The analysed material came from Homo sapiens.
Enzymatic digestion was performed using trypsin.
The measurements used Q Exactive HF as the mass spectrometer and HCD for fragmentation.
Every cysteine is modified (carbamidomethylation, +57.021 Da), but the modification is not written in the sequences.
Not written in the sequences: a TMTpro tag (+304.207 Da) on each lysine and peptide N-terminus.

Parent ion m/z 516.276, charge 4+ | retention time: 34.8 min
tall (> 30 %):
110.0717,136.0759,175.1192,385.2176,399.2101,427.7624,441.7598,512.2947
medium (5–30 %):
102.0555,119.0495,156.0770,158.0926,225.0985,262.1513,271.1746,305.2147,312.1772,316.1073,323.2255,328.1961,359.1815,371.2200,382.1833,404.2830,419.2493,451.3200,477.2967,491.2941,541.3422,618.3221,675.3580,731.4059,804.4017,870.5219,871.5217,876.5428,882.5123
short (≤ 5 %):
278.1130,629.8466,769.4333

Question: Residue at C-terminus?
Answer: Residue: arginine (R).

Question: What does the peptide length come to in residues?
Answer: Residues: 14.

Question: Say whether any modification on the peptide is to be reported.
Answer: Modifications to report: none.

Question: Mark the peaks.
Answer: y1 +R at 175.1192, y2 +H at 312.1772, y3 +S at 399.2101, y4 +I at 512.2947, y5 +Y at 675.3580, y6 +E at 804.4017, b1 +V at 404.2830, b2 +H at 541.3422, b2^2 at 271.1746, b3^2 +N at 328.1961, b4 +N at 769.4333, b4^2 at 385.2176, b5 +I at 882.5123, b5^2 at 441.7598, b6^2 +V at 491.2941, b8^2 +YN at 629.8466, y1-NH3 at 158.0926, y3-NH3 at 382.1833, internal SH at 225.0985, internal YN at 278.1130, Imm-E at 102.0555, Imm-H at 110.0717, Imm-Y at 136.0759, intact tag at 305.2147

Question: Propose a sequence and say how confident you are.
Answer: VHNNIVYNEYISHR
Estimated confidence: very high, 99%

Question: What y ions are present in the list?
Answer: y1, y2, y3, y4, y5 and y6.

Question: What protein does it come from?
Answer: DNA/RNA-binding protein KIN17 (KIN, O60870), residues 89 to 102.